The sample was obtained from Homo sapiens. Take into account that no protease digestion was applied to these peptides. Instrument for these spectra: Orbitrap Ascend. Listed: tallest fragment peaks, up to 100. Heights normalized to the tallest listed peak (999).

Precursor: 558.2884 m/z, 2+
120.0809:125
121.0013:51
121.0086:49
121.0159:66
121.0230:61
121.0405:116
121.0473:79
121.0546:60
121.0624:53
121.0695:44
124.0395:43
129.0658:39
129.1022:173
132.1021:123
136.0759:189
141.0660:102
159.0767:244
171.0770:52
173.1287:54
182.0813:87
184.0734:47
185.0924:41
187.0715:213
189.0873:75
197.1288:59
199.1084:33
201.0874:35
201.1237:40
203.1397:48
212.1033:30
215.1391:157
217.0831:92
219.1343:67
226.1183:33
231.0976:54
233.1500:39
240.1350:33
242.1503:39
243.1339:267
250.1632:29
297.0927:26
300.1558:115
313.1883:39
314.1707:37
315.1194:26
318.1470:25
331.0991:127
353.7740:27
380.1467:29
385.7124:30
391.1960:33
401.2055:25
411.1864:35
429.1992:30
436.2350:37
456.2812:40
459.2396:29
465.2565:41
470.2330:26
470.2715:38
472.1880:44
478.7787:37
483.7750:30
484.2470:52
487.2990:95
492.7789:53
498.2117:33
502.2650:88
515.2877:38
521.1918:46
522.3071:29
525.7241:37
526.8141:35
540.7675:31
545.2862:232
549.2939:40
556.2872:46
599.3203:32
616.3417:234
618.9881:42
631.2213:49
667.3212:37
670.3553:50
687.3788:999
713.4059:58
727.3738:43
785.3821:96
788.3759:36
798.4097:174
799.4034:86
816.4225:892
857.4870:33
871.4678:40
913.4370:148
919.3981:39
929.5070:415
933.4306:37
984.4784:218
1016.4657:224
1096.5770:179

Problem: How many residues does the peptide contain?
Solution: The peptide has 10 residues.

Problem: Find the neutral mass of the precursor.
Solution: The expression (m/z − 1.00728) × 2 evaluates to 1114.562 Da.

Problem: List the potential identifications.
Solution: GELEAERQAL
Confidence in the match: very high, 99%

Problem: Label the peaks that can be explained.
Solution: 132.10 [y1+], 159.08 [a2+], 187.07 [b2+], 201.09 [EA internal], 203.14 [y2+], 215.14 [EL-CO internal], 243.13 [EL internal], 300.16 [b3+], 313.19 [y3-H2O+], 314.17 [y3-NH3+], 401.21 [a4+], 411.19 [b4-H2O+], 429.20 [b4+], 465.26 [y8++], 470.27 [y4-NH3+], 487.30 [y4+], 599.32 [y5-NH3+], 616.34 [y5+], 670.36 [y6-NH3+], 687.38 [y6+], 785.38 [b7+], 798.41 [y7-H2O+], 799.40 [y7-NH3+], 816.42 [y7+], 913.44 [b8+], 929.51 [y8+], 984.48 [b9+]